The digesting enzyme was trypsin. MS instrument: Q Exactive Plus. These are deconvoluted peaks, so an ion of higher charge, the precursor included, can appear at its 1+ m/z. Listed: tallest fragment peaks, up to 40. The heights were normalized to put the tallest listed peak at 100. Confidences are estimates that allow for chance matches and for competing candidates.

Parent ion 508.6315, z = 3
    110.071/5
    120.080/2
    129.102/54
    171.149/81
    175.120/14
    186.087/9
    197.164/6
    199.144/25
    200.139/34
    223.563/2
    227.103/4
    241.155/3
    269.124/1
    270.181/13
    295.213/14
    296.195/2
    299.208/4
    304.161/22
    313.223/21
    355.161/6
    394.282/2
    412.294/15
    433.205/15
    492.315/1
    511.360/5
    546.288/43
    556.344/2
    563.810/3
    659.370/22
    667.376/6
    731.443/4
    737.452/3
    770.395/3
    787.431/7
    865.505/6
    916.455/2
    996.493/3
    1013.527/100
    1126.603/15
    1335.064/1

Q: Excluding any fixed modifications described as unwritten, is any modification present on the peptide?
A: No modifications to list.

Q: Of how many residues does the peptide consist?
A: Number of residues: 13.

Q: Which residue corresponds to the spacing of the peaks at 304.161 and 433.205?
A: The distance between the peaks is 129.044, which fits the residue mass of glutamate (E), 129.043.

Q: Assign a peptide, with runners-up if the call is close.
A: VVAKLPEQILEER
How sure: 0.99
Competing matches: none in contention

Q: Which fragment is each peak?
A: 175.120 -> y1 +R, 304.161 -> y2 +E, 433.205 -> y3 +E, 546.288 -> y4 +L, 659.370 -> y5 +I, 787.431 -> y6 +Q, 1013.527 -> y8 +PE, 1126.603 -> y9 +L, 563.810 -> y9^2, 199.144 -> b2 +VV, 270.181 -> b3 +A, 511.360 -> b5 +KL, 737.452 -> b7 +PE, 865.505 -> b8 +Q, 770.395 -> y6-17, 996.493 -> y8-17, 296.195 -> b6-17^2, 171.149 -> a2, 200.139 -> int(AK), 227.103 -> int(PE), 299.208 -> int(VAK), 313.223 -> int(AKL), 355.161 -> int(PEQ), 412.294 -> int(VAKL)

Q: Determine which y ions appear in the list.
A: y1, y2, y3, y4, y5, y6, y8 and y9.

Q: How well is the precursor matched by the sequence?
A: Since the calculated m/z is 508.6312, the error works out to +0.5 ppm.

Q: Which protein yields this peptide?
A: Putative FAD-dependent, fixCX-like electron-transfer flavoprotein (fixC, A0A060HIH7), residues 196 to 208.

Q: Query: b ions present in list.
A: b2, b3, b5, b7 and b8.